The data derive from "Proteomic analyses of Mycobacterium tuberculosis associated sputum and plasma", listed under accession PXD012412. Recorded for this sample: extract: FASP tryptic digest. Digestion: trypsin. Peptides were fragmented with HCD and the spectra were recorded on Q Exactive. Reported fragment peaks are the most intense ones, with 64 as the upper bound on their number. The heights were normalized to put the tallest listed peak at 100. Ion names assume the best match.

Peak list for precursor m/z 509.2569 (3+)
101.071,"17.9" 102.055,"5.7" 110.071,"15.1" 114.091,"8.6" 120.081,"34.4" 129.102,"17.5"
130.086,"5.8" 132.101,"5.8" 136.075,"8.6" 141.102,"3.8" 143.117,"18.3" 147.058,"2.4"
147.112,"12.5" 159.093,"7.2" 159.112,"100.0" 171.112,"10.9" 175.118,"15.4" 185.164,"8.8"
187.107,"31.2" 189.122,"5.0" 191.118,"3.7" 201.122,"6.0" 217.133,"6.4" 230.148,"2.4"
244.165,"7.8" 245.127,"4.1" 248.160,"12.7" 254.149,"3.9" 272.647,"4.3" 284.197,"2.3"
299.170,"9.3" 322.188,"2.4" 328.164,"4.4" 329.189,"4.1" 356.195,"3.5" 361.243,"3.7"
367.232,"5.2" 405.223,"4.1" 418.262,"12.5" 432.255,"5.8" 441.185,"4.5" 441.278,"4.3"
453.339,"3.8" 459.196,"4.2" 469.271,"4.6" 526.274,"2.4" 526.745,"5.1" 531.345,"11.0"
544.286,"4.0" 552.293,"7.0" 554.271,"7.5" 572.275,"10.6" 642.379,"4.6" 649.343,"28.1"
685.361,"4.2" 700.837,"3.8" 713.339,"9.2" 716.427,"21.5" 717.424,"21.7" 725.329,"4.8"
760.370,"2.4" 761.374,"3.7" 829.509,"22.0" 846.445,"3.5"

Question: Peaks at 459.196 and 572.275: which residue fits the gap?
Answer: A gap of 113.079 fits leucine or isoleucine (L/I), residue mass 113.084.

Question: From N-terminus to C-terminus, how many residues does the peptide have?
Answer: It contains 12 residues.

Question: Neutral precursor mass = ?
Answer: 1524.749 Da; that is (m/z − 1.00728) times 3.

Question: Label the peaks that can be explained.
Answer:
101.071  imm Q
110.071  imm H
120.081  imm F
136.075  imm Y
175.118  y1
322.188  y2
405.223  y3-CH4SO
441.185  b4-H2O
459.196  b4
544.286  a5
552.293  y4-CH4SO
554.271  b5-H2O
572.275  b5
649.343  y5-CH4SO
685.361  b6
713.339  y5

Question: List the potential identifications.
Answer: YGHTLIQPFM[Oxidation]FR [99%]
Likely co-fragmented peptide: SVLGQLGITK (2+, m/z 508.31): y1 147.112, b2 187.107, y2 248.160, y3 361.243, y4 418.262, y5 531.345, y7 716.427, y8 829.509